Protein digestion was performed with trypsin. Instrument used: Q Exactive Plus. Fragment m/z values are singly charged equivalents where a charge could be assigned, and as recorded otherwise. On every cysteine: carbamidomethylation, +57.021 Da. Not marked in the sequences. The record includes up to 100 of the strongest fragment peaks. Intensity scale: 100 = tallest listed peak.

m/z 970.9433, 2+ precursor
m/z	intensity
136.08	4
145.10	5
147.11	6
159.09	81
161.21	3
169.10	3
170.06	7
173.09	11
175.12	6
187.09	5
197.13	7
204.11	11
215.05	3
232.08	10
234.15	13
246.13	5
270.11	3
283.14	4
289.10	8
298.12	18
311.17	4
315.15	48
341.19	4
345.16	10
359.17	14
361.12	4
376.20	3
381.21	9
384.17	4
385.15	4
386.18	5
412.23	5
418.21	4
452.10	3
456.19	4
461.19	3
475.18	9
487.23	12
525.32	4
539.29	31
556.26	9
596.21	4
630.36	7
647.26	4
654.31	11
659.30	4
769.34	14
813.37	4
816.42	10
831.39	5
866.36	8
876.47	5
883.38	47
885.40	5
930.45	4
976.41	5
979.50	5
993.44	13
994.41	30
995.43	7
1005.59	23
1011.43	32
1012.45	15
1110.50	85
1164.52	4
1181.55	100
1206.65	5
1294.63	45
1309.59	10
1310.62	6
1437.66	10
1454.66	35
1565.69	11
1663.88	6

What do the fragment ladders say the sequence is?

The precursor ion (m/z 970.9433, charge 2+) has a neutral mass of 1939.872 Da.

y-ion ladder, read starting at the C-terminus, from H2O plus a proton (19.018):
y1 147.11: +128.09 = K
y2 234.15: +87.04 = S
y3 381.21: +147.06 = F
y5 539.29: +158.08 = tentatively A + S, or G + T, order unknown
y6 654.31: +115.02 = D
y7 769.34: +115.03 = D
y8 883.38: +114.04 = N
y9 1011.43: +128.05 = Q
y10 1110.50: +99.07 = V
y11 1181.55: +71.05 = A
y12 1294.63: +113.08 = L/I
y13 1454.66: +160.03 = C(+57.02)
Gap from the last y ion to MH+: 486.22 = a gap that this step does not resolve

b ladder as read from the N-terminus, with a proton (1.007) as the base:
b2 173.09: +172.08 = tentatively A + T, order unknown
b3 359.17: +186.08 = W
b4 487.23: +128.06 = Q
b5 647.26: +160.03 = C(+57.02)
b7 831.39: +184.13 = tentatively A + L/I, order unknown
b8 930.45: +99.06 = V

The steps fix <172.08>WQCLAVQNDD<158.08>FSK, where a mass stands for residues that they leave open. Read L as L or I.

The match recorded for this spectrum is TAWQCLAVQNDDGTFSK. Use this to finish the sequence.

172.08: TA, 172.085 by calculation
158.08: GT, 158.069 by calculation
The whole peptide comes to 1939.873 Da, against 1939.872 measured.

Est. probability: 0.99
Peak annotations: 145.10 is a2 | 147.11 is y1 | 159.09 is Imm-W | 173.09 is b2 | 234.15 is y2 | 289.10 is int. QC | 315.15 is int. WQ | 345.16 is int. CLA | 359.17 is b3 | 381.21 is y3 | 386.18 is int. AWQ | 475.18 is int. WQC | 487.23 is b4 | 539.29 is y5 | 647.26 is b5 | 654.31 is y6 | 769.34 is y7 | 813.37 is b7-H2O | 831.39 is b7 | 866.36 is y8-NH3 | 883.38 is y8 | 930.45 is b8 | 993.44 is y9-H2O | 994.41 is y9-NH3 | 1011.43 is y9 | 1110.50 is y10 | 1164.52 is y11-NH3 | 1181.55 is y11 | 1294.63 is y12 | 1454.66 is y13 | 1565.69 is y14-NH3